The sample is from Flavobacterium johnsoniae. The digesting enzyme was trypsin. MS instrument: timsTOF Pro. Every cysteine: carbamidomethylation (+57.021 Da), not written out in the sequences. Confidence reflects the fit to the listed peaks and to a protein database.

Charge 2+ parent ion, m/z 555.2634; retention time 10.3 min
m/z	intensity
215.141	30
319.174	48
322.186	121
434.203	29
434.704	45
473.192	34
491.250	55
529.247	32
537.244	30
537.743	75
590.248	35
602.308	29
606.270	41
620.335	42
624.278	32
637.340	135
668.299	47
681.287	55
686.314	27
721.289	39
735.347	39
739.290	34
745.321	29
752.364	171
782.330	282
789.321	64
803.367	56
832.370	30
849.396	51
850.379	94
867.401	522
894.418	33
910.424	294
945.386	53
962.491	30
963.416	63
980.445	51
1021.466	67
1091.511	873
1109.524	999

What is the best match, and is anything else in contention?
ELDDGRYNK (confident, 99%)

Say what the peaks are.
215.141,a(2)
319.174,y(5)++
434.203,y(7)++
473.192,b(4)
637.340,y(5)
668.299,b(6)-H2O
686.314,b(6)
735.347,y(6)-NH3
752.364,y(6)
849.396,y(7)-H2O
850.379,y(7)-NH3
867.401,y(7)
963.416,b(8)
1109.524,parent